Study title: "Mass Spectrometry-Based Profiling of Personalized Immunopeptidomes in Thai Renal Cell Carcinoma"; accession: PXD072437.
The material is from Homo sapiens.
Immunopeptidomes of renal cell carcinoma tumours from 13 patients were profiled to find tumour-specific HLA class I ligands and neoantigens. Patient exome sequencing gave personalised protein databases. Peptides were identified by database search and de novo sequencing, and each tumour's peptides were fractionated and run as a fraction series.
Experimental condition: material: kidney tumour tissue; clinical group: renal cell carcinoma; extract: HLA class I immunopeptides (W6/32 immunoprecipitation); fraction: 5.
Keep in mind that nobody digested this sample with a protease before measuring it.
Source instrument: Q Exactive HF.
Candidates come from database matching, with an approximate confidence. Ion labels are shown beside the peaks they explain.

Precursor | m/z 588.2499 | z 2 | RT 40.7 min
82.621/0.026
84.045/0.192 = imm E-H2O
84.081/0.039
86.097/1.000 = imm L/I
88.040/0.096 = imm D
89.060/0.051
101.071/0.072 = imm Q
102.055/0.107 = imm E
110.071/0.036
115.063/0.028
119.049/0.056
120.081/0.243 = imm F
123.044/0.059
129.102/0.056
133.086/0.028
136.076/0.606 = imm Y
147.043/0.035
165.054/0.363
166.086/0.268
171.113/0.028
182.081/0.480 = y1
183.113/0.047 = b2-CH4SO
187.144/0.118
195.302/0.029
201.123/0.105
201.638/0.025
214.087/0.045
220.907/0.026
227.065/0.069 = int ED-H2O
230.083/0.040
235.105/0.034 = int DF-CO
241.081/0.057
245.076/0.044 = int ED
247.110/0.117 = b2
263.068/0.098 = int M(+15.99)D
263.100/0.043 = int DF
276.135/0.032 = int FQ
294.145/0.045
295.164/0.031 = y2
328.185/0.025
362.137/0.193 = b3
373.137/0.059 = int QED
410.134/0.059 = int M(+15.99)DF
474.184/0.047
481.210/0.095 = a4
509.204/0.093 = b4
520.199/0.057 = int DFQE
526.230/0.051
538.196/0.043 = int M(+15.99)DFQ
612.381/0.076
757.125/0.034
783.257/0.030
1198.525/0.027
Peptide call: VM(+15.99)DFQEDLY
Probability: 0.99
Other possibilities: -
Source protein: Amphoterin-induced protein 1 (AMIGO1, Q86WK6)
Residues: 244-252
Residues the ladder does not order: V1-M2, Q5-D7